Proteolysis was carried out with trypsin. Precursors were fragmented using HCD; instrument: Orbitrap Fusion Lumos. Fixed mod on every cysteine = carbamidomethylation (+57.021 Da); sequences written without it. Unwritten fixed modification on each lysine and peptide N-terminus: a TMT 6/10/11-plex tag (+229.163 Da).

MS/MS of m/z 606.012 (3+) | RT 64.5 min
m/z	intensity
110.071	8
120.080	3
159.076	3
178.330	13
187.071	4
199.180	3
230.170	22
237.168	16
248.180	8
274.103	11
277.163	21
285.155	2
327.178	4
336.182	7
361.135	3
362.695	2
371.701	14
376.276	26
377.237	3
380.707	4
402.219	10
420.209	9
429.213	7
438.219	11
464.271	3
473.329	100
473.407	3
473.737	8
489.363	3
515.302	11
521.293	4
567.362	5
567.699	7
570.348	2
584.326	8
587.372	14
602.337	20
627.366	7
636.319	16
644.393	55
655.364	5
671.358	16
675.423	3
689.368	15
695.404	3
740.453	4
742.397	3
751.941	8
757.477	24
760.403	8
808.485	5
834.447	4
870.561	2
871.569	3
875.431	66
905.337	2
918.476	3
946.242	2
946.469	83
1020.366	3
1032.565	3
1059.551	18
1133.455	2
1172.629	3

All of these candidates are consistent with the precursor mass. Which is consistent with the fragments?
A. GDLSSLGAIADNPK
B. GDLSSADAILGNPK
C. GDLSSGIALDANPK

B, which is GDLSSADAILGNPK. Matched b and y ions: 8 for A, 16 for B and 8 for C.

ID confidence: confident, 99%
Annotation:
159.076	int(SA)
187.071	int(AD)
230.170	tag ion
237.168	y2++
274.103	int(SAD)
285.155	int(LGN)
361.135	int(SSAD)
376.276	y1
402.219	b2
473.329	y2
515.302	b3
570.348	y3-NH3
584.326	b4-H2O
587.372	y3
602.337	b4
627.366	y4-NH3
644.393	y4
671.358	b5-H2O
689.368	b5
740.453	y5-NH3
742.397	b6-H2O
757.477	y5
760.403	b6
870.561	y6
875.431	b7
918.476	a8
946.469	b8
1059.551	b9
1172.629	b10